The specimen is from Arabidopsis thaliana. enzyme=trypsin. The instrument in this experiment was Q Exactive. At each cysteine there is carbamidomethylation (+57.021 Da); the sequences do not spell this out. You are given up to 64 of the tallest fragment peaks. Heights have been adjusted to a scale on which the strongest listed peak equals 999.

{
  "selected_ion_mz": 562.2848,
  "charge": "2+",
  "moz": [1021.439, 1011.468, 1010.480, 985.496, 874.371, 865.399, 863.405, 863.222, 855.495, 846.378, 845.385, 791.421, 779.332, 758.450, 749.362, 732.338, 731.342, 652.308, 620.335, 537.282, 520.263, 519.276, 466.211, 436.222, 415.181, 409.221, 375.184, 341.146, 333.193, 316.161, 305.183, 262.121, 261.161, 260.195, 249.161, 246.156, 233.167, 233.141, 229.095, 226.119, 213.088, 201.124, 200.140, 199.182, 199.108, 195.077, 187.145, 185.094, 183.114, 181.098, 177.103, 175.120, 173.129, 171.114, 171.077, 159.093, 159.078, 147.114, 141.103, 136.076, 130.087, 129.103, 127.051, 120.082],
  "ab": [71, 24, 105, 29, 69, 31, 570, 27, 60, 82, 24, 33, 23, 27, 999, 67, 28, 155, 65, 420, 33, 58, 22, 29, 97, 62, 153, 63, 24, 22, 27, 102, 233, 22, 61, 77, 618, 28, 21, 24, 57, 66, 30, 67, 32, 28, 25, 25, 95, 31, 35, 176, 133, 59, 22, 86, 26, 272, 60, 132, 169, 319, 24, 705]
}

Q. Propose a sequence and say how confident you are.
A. LFNPDQYAR (99%)

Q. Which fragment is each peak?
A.
- 749.362: y6+
- 120.082: imm. F
- 233.167: a2+
- 863.405: y7+
- 537.282: y4+
- 261.161: b2+
- 175.120: y1+
- 652.308: y5+
- 375.184: y6++
- 136.076: imm. Y
- 1010.480: y8+
- 262.121: int. FN
- 846.378: y7-NH3+
- 246.156: y2+
- 732.338: y6-NH3+
- 341.146: int. PDQ
- 409.221: y3+
- 213.088: int. PD
- 185.094: int. PD-CO

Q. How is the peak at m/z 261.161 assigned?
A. The ion at m/z 261.161 is b2+, corresponding to the first 2 residues (LF), charge 1+.

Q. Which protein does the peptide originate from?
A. GDSL esterase/lipase At4g30140 (At4g30140, Q9SZW7), residues 181 to 189; the same sequence is also encoded elsewhere (other genes: 2).

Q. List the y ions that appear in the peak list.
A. y1, y2, y3, y4, y5, y6, y7 and y8.

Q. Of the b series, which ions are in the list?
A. b2.